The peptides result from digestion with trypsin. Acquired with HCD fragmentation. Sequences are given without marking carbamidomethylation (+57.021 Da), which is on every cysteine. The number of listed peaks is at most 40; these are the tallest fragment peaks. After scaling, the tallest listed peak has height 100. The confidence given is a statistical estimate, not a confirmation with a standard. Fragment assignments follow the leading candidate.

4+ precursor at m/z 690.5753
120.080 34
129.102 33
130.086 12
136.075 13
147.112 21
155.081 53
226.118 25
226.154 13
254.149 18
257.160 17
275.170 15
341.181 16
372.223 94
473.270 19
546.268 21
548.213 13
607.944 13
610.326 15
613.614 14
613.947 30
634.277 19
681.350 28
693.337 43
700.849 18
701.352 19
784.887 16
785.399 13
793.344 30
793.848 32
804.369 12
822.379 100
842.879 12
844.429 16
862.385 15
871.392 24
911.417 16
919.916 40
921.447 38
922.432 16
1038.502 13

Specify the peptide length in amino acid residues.
It has 25 residues.

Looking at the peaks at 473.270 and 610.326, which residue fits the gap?
Taking the difference yields 137.056, in agreement with histidine (H), residue mass 137.059.

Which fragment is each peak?
y1 +K (147.112), y2 +Q (275.170), y3 +P (372.223), y4 +T (473.270), y5 +H (610.326), y7 +SF (844.429), y9 +GH (1038.502), y14++ (793.344), y15++ +V (842.879), y16++ +G (871.392), y17++ +P (919.916), y17+++ (613.614), b2 +KQ (257.160), b5 +TMG (546.268), b6 +F (693.337), b7 +E (822.379), b8 +V (921.447), y1-H2O (129.102), y1-NH3 (130.086), y16-H2O++ (862.385), b2-H2O++ (120.080), b3-NH3 (341.181), b7-H2O (804.369), int PG (155.081), int PQ (226.118), int VPG (254.149), y17+++ 13C (613.947), y14++ 13C (793.848)

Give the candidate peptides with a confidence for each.
KQTMGFEVPGVSSEEN(deam)GHSFHTPQK - firm

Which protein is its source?
HBS1-like protein (HBS1L, Q9Y450), residues 171 to 195.

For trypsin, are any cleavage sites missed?
Cleavage was missed after K1, for a total of 1.

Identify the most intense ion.
Peak m/z 822.379 -> b7: the first 7 residues (KQTMGFE), charge 1+.